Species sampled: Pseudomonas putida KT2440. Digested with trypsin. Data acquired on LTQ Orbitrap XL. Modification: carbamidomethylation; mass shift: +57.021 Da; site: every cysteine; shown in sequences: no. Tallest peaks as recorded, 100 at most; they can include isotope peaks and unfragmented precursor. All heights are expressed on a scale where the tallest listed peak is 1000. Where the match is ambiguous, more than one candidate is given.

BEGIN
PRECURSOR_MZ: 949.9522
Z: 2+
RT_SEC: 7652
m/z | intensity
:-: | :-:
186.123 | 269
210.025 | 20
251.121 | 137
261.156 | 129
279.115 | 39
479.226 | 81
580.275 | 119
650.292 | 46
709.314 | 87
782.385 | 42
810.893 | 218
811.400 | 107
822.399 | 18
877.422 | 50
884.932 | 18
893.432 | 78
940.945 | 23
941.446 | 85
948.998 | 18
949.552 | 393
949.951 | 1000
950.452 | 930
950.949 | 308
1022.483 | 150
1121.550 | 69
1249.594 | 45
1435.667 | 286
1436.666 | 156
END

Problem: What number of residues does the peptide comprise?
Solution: 17 amino acid residues.

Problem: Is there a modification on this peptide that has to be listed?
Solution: The answer is no.

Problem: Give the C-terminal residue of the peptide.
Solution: That is lysine (K).

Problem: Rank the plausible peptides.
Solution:
1) MFGKGEQVEALETSMNK, probability 99%

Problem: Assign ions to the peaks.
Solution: 186.123 (int(GK)), 251.121 (a2), 261.156 (y2), 279.115 (b2), 479.226 (y4), 580.275 (y5), 650.292 (b6), 709.314 (y6), 782.385 (y14++), 810.893 (y15++), 811.400 (y15++ M+1), 822.399 (y7), 877.422 (b8), 893.432 (y8), 940.945 (precursor-H2O++), 941.446 (precursor-NH3++), 949.951 (precursor++), 950.452 (precursor++ M+1), 950.949 (precursor++ M+2), 1022.483 (y9), 1121.550 (y10), 1249.594 (y11), 1435.667 (y13), 1436.666 (y13 M+1)

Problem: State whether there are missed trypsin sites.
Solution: The number of missed sites is 1: after K4.

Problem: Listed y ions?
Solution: y2, y4, y5, y6, y7, y8, y9, y10, y11, y13, y14 and y15.

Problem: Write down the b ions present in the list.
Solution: b2, b6 and b8.

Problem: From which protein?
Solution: DUF4197 domain-containing protein (PP_1518, Q88MQ2), residues 82 to 98.